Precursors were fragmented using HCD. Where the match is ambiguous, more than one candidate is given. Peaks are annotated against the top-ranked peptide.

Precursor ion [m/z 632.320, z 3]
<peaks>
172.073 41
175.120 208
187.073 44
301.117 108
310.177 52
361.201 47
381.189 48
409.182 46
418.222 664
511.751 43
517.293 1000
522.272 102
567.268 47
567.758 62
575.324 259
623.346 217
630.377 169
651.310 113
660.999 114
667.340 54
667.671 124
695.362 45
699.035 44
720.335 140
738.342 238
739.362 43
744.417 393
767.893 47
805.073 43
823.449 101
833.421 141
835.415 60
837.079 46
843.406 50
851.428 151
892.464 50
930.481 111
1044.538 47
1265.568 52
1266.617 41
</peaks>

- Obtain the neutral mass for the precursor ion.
  Multiplying (m/z − 1.00728) by 3 gives a neutral mass of 1893.938 Da.

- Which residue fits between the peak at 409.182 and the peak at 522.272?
  Here the gap is 113.090, a match for leucine or isoleucine (L/I) with its residue mass of 113.084.

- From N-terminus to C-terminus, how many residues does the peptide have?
  The peptide is 17 residues long.

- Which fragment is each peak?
  172.073 → internal-NG
175.120 → y1
187.073 → internal-GE
301.117 → internal-NGE
361.201 → y2
381.189 → a4
409.182 → b4
418.222 → y3
511.751 → b10²⁺
517.293 → y4
522.272 → b5
567.268 → b11-H2O²⁺
567.758 → b11-NH3²⁺
630.377 → y5
651.310 → b6
720.335 → b7-H2O
738.342 → b7
739.362 → b14²⁺
744.417 → y6
767.893 → b15²⁺
833.421 → b8-H2O
851.428 → b8
930.481 → y8
1044.538 → y9
1265.568 → b12

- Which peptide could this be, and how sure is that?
  VGDHIESINGENIVGWR
Certainty: firm, 99%

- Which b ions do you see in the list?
  b4, b5, b6, b7, b8, b10, b12, b14 and b15.

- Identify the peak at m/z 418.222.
  It is y3 at m/z 418.222: the last 3 residues (GWR), charge 1+.

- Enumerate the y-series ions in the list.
  y1, y2, y3, y4, y5, y6, y8 and y9.

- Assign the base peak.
  That's y4 at m/z 517.293, in other words the last 4 residues (VGWR), charge 1+.